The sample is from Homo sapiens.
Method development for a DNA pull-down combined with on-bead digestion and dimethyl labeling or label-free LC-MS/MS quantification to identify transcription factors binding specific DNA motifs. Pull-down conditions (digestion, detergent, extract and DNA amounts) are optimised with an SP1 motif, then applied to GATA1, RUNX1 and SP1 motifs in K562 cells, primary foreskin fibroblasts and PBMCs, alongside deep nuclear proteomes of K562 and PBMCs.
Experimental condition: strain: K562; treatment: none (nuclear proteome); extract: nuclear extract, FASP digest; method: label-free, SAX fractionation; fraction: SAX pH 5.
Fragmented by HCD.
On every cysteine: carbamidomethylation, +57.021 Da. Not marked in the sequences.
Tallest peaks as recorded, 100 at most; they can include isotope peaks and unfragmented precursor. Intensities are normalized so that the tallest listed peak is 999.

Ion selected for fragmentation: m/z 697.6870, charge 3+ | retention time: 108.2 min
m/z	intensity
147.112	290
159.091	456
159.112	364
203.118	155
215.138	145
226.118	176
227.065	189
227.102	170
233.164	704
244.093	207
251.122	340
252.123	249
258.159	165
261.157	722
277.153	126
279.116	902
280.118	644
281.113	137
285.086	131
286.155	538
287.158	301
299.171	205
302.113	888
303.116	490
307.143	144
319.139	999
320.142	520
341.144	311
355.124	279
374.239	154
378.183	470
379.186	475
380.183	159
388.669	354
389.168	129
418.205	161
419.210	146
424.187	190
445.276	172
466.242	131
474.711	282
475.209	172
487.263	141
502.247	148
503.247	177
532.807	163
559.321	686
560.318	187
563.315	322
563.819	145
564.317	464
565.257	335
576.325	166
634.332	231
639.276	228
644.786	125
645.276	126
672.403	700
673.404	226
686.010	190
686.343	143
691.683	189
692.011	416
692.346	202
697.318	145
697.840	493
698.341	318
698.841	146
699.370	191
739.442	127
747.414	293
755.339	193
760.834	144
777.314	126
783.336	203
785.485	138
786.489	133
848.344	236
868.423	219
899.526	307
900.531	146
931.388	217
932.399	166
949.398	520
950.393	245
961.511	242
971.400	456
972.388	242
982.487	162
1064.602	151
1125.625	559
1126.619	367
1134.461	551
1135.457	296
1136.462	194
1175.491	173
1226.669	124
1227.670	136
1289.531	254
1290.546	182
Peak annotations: [(147.112, "y1+ +K"), (261.157, "y2+ +N"), (374.239, "y3+ +L"), (445.276, "y4+ +A"), (559.321, "y5+ +N"), (672.403, "y6+ +I"), (785.485, "y7+ +L"), (899.526, "y8+ +N"), (1125.625, "y10+ +PE"), (563.315, "y10++"), (1226.669, "y11+ +T"), (244.093, "b2+ +QD"), (227.065, "b2-NH3+"), (355.124, "b3-NH3+"), (639.276, "b6-H2O+"), (777.314, "b7-NH3+"), (388.669, "b7-H2O++"), (848.344, "b8-NH3+"), (424.187, "b8-H2O++"), (949.398, "b9-NH3+"), (474.711, "b9-H2O++"), (1175.491, "b11-NH3+"), (1289.531, "b12-NH3+"), (644.786, "b12-H2O++"), (645.276, "b12-NH3++"), (691.683, "precursor-H2O+++"), (692.011, "precursor-NH3+++"), (299.171, "internal-INA"), (341.144, "internal-PEN"), (389.168, "b7-H2O++ iso1"), (475.209, "b9-H2O++ iso1"), (563.819, "y10++ iso1"), (673.404, "y6+ iso1"), (692.346, "precursor-NH3+++ iso1"), (786.489, "y7+ iso1"), (900.531, "y8+ iso1"), (1126.619, "y10+ iso1"), (1227.670, "y11+ iso1")]
Peptide: QDQEGVHATPENLINALNK
Chance of being right: 0.99
Elemental formula: C88H143N27O32 | Calculated mass: 2090.0392 Da | Precursor mass error: -0.0 ppm | Intensity explained: 36% | Bonds covered: 11 of 18 | Protein's organism: Homo sapiens | Precursor neutral mass: 2090.039 Da | Residues the ladder does not order: Q1-D2, Q3-A8, P10-E11